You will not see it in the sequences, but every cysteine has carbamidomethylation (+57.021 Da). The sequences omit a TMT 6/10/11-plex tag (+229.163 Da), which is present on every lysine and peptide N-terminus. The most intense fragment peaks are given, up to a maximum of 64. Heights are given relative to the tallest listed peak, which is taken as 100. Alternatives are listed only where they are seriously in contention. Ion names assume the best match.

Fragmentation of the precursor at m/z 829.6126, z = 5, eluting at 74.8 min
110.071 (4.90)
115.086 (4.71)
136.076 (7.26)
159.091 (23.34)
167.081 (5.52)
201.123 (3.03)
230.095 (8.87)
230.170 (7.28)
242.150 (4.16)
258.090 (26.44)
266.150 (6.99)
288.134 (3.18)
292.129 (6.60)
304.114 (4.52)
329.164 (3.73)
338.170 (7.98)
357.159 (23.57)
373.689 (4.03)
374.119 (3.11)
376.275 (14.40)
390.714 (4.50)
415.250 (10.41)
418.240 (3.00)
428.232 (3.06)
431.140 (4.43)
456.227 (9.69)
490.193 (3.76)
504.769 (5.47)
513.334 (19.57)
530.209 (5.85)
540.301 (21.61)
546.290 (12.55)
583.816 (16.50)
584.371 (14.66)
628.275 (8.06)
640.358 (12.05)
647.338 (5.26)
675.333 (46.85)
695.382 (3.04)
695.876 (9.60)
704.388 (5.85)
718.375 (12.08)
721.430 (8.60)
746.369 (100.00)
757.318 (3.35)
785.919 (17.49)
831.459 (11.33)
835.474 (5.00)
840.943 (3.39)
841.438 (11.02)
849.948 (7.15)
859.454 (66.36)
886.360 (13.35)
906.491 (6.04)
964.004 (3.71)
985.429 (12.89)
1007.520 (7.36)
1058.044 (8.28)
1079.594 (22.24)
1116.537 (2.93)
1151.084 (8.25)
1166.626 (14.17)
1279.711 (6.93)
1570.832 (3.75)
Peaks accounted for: 110.071: imm(H); 136.076: imm(Y); 159.091: imm(W); 201.123: int(LS); 230.095: int(PC-CO); 230.170: cleaved tag; 242.150: int(IQ); 258.090: int(PC); 288.134: int(WT); 292.129: int(QY); 304.114: int(TSD); 357.159: int(PCV); 374.119: int(DEE); 376.275: y1; 415.250: b2; 418.240: y5++; 431.140: int(GDEE); 456.227: int(PCVV); 490.193: int(WTSD); 513.334: y2; 540.301: y7++; 546.290: b3; 583.816: y8++; 584.371: y3; 628.275: int(PCVVGD); 640.358: y9++; 647.338: a4; 675.333: b4; 695.382: y10-H2O++; 695.876: y10-NH3++; 704.388: y10++; 718.375: a5; 721.430: y4; 746.369: b5; 785.919: y11++; 831.459: a6; 835.474: y5; 840.943: y12-H2O++; 841.438: b6-H2O; 849.948: y12++; 859.454: b6; 906.491: y13++; 964.004: y14++; 1007.520: y15++; 1058.044: y16++; 1079.594: y7; 1116.537: b8; 1151.084: y17++; 1166.626: y8; 1279.711: y9; 1570.832: y11
Plausible peptides:
1) GQMEAIPCVVGDEEVWTSDIQYQLSPFNHAHK | near certain
Chemical formula: C178[13C]8H281N45[15N]2O56S2
Precursor error: +0.7 ppm
Matched intensity: 89%
Cleavages seen: 22 of 31
Source protein: Delta-1-pyrroline-5-carboxylate dehydrogenase, mitochondrial (Aldh4a1, Q8CHT0)
Protein positions: 58-89
Protein's organism: Mus musculus
Order taken from the database: G1-Q2, P7-C8, V9-V15, P26-F27

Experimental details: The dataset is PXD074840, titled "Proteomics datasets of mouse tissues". Organism of origin: Mus musculus. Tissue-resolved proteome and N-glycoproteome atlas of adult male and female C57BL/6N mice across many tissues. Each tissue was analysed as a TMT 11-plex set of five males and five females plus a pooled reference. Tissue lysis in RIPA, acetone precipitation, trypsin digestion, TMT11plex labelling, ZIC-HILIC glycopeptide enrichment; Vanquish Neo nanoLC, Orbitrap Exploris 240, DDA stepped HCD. The sample: strain: C57BL/6N; sex: male and female mixed in TMT set. For digestion, trypsin was used. Which instrument and fragmentation? Orbitrap Exploris 240 and HCD.